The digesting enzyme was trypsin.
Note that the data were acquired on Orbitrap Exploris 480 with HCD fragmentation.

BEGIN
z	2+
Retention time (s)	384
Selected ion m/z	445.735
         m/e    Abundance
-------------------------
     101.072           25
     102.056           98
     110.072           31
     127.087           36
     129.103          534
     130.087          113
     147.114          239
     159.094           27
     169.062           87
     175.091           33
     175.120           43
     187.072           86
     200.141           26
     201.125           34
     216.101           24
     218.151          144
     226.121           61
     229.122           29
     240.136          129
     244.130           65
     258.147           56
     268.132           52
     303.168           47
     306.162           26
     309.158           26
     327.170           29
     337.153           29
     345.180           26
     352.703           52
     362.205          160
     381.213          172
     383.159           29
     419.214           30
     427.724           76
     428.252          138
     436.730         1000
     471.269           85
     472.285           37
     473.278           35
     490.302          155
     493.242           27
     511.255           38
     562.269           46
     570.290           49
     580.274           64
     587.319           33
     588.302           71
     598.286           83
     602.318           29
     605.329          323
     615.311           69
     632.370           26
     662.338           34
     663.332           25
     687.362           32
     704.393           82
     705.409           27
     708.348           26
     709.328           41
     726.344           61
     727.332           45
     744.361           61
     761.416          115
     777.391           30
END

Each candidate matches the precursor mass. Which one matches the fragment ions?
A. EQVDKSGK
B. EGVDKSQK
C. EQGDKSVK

B fits best. b and y ion matches: 4 for A, 11 for B and 4 for C.

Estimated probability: 99%
Peak labels:
- 101.07: immonium Q
- 102.06: a1
- 129.10: y1-H2O
- 130.09: y1-NH3
- 147.11: y1
- 169.06: b2-H2O
- 187.07: b2
- 216.10: int. SQ
- 244.13: int. DK
- 258.15: a3
- 268.13: b3-H2O
- 303.17: y5^2
- 345.18: y3-NH3
- 352.70: y6^2
- 362.21: y3
- 381.21: y7^2
- 383.16: b4-H2O
- 436.73: parent-H2O^2
- 473.28: y4-NH3
- 490.30: y4
- 511.26: b5-H2O
- 587.32: y5-H2O
- 588.30: y5-NH3
- 598.29: b6-H2O
- 605.33: y5
- 704.39: y6
- 726.34: b7-H2O
- 727.33: b7-NH3
- 744.36: b7
- 761.42: y7